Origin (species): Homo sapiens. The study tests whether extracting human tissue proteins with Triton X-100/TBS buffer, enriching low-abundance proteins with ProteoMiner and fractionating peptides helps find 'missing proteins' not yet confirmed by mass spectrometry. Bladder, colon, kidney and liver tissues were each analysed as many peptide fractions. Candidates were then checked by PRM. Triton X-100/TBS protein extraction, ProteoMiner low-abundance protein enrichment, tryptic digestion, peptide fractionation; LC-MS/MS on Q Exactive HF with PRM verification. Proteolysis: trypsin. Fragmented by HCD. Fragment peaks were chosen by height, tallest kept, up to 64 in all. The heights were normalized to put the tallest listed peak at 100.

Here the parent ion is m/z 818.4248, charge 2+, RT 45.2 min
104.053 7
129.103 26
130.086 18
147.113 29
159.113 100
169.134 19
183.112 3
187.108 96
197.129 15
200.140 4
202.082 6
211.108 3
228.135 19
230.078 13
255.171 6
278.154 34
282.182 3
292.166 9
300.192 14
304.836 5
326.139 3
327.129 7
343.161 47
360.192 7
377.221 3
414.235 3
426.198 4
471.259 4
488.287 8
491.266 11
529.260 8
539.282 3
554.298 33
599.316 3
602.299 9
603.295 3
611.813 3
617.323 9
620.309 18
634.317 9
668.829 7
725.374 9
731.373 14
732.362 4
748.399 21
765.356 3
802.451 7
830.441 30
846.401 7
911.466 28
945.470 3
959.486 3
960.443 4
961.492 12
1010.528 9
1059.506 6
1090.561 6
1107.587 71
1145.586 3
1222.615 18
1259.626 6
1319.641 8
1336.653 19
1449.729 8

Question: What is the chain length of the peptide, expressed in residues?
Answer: 14 amino acid residues.

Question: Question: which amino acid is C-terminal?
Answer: Lysine, i.e. K.

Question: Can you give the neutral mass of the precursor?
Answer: Result 1634.835 Da; calc: (m/z − 1.00728) × 2.

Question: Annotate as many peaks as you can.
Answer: y1 147.113, y2 278.154, y3 377.221, y4 491.266, y5 620.309, y6 748.399, y7 911.466, y8 1010.528, y9 1107.587, y9++ 554.298, y10 1222.615, y10++ 611.813, y11 1336.653, y11++ 668.829, y12 1449.729, b2 187.108, b3 300.192, b4 414.235, b5 529.260, b10 1145.586, b11 1259.626, y1-H2O 129.103, y1-NH3 130.086, y3-NH3 360.192, y5-H2O 602.299, y6-NH3 731.373, y9-NH3 1090.561, y10-NH3++ 603.295, y11-NH3 1319.641, b3-H2O 282.182, a2 159.113, PV-CO internal 169.134, PV internal 197.129, IN-CO internal 200.140, ND-CO internal 202.082, IN internal 228.135, ND internal 230.078, YK internal 292.166, NDP internal 327.129, IND internal 343.161, NDPV internal 426.198, KENV internal 471.259, PVYK internal 488.287, M immonium 104.053

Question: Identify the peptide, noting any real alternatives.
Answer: SVINDPVYKENVMK
P(correct): 0.99

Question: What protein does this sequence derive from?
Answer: UDP-glucuronosyltransferase 2B15 (UGT2B15, P54855), residues 432 to 445.

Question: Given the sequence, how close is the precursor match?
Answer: Compared with the calculated m/z (818.4242), the error amounts to +0.8 ppm.

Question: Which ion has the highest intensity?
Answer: Assignment for m/z 159.113: a2, i.e. the first 2 residues (SV), charge 1+, minus CO.